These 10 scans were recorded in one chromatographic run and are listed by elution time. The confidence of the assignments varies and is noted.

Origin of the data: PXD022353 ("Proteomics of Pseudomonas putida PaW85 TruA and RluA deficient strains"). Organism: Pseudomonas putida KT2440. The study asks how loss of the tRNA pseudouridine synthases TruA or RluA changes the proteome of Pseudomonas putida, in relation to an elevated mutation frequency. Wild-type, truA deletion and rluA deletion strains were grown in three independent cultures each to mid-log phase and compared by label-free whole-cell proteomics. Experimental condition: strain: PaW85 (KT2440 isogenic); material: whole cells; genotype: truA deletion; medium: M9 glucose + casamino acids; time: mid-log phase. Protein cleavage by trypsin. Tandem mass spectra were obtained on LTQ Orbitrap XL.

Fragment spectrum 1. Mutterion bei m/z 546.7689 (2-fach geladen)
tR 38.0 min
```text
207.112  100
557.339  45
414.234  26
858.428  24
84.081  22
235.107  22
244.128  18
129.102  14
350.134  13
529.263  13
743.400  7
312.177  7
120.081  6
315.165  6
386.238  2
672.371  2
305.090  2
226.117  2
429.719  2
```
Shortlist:
* SFDADPANKK (90%)
Interpreted peaks: 84.081 is imm. K-NH3 | 120.081 is imm. F | 129.102 is y1-H2O | 207.112 is a2 | 235.107 is b2 | 350.134 is b3 | 429.719 is y8++ | 557.339 is y5 | 672.371 is y6 | 743.400 is y7 | 858.428 is y8

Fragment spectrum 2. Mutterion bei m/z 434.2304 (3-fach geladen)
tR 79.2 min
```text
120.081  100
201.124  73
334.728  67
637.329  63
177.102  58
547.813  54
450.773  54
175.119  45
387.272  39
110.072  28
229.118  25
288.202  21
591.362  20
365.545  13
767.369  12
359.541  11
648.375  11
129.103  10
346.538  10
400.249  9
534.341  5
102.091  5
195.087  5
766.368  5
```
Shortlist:
* SSHVNQGGFVLR (99%)
Interpreted peaks: 110.072 is imm. H | 120.081 is imm. F | 175.119 is y1 | 288.202 is y2 | 387.272 is y3 | 534.341 is y4 | 591.362 is y5

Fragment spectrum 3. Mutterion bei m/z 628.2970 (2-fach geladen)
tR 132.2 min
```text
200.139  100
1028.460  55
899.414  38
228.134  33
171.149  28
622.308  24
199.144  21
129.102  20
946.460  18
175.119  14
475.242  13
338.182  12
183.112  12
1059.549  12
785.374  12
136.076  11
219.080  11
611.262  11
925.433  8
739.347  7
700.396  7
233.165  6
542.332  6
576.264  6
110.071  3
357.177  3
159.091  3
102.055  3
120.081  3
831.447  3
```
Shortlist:
* NLENYFHYR (99%)
Interpreted peaks: 102.055 is imm. E | 110.071 is imm. H | 120.081 is imm. F | 136.076 is imm. Y | 175.119 is y1 | 200.139 is a2 | 228.134 is b2 | 338.182 is y2 | 357.177 is b3 | 475.242 is y3 | 611.262 is YFHY internal | 622.308 is y4 | 785.374 is y5 | 899.414 is y6 | 1028.460 is y7

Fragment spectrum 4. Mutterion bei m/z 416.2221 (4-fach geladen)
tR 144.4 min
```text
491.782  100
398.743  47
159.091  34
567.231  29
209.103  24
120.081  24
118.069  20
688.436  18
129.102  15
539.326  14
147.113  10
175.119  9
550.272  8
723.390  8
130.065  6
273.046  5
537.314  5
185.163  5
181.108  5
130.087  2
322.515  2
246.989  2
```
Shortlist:
* HAWGDIWTRPGLPR (90%)
Interpreted peaks: 159.091 is imm. W | 175.119 is y1 | 181.108 is a2 | 209.103 is b2 | 398.743 is y7++ | 491.782 is y8++ | 539.326 is y5 | 567.231 is b5

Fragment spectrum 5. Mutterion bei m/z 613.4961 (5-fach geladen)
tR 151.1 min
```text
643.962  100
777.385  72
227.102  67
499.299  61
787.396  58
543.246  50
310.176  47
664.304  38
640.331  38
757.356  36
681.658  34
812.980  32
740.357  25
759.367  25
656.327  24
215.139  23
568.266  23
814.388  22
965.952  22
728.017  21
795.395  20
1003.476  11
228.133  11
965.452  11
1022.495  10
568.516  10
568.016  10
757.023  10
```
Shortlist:
* ELTNHSLPEIGDMFGGRDHTTVLHAC(+57.02)R (60%)
Interpreted peaks: 215.139 is a2 | 227.102 is PE internal | 543.246 is y4 | 643.962 is y17+++ | 656.327 is y5 | 664.304 is b6-H2O | 681.658 is y18+++ | 740.357 is y13++ | 757.023 is y20+++ | 777.385 is b7-H2O | 795.395 is b7 | 1003.476 is b9-H2O

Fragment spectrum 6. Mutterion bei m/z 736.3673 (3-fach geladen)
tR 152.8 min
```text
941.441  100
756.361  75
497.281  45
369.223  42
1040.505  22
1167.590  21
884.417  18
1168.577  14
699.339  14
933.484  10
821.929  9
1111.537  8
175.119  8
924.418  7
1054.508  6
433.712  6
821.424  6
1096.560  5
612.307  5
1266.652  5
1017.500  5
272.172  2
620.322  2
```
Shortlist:
* IKDLGMGAFYAVGQGSDQPPR (99%)
Interpreted peaks: 175.119 is y1 | 272.172 is y2 | 369.223 is y3 | 433.712 is y8-H2O++ | 497.281 is y4 | 612.307 is y5 | 699.339 is y6 | 756.361 is y7 | 884.417 is y8 | 924.418 is y9-NH3 | 933.484 is b9 | 941.441 is y9 | 1040.505 is y10 | 1096.560 is b10 | 1111.537 is y11 | 1167.590 is b11 | 1266.652 is b12

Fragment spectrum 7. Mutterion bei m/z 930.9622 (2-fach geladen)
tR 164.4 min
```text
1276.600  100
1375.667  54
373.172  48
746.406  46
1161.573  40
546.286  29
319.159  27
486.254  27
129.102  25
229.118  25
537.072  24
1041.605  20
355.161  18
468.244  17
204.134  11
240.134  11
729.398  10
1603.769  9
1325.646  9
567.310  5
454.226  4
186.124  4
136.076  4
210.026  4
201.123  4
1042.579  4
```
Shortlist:
* GSIDLVDSDNVSLNLDGK (99%)
Interpreted peaks: 129.102 is y1-H2O | 186.124 is y2-H2O | 201.123 is SI internal | 204.134 is y2 | 229.118 is ID internal | 240.134 is b3-H2O | 319.159 is y3 | 355.161 is b4-H2O | 373.172 is b4 | 468.244 is b5-H2O | 486.254 is b5 | 546.286 is y5 | 567.310 is b6-H2O | 746.406 is y7 | 1161.573 is y11 | 1276.600 is y12 | 1375.667 is y13 | 1603.769 is y15

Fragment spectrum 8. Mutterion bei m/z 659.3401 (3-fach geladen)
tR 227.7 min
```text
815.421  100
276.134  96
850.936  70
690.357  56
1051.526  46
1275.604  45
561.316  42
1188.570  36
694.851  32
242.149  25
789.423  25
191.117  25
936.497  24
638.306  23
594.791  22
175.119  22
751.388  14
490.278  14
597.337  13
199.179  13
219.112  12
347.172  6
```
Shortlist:
* GAFAGAILSHDFVEAALMR (99%)
Interpreted peaks: 175.119 is y1 | 191.117 is AF-CO internal | 219.112 is AF internal | 242.149 is GAI internal | 276.134 is b3 | 347.172 is b4 | 490.278 is y4 | 561.316 is y5 | 594.791 is y10++ | 638.306 is y11++ | 690.357 is y6 | 694.851 is y12++ | 751.388 is y13++ | 789.423 is y7 | 815.421 is y15++ | 850.936 is y16++ | 936.497 is y8 | 1051.526 is y9 | 1188.570 is y10 | 1275.604 is y11

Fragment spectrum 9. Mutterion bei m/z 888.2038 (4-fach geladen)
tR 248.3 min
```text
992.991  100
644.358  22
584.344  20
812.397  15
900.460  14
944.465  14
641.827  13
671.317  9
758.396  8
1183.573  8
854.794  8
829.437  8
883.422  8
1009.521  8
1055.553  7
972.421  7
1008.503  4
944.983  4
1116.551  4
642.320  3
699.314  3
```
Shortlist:
* IQTLQPQDC(+57.02)VVLAVPPQQFENMLAANPVLC(+57.02)R (90%)
Interpreted peaks: 584.344 is b5 | 644.358 is y5 | 699.314 is PQDC(+57.02)VV internal | 758.396 is y6 | 812.397 is y7-NH3 | 829.437 is y7 | 900.460 is y8 | 944.465 is y16++ | 992.991 is y17++ | 1183.573 is b10

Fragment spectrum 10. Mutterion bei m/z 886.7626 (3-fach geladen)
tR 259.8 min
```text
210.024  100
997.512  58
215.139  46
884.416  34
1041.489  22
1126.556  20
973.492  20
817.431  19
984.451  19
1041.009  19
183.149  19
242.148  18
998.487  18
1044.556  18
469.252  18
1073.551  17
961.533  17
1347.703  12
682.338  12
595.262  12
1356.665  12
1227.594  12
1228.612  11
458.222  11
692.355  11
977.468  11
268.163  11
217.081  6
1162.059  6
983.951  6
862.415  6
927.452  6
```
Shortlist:
* ELDGATIC(+57.02)IQAGTTTELNVSDFFR (60%)
Interpreted peaks: 215.139 is a2 | 458.222 is TELN internal | 469.252 is y3 | 682.338 is b7-H2O | 884.416 is y7 | 997.512 is y8 | 1126.556 is y9 | 1227.594 is y10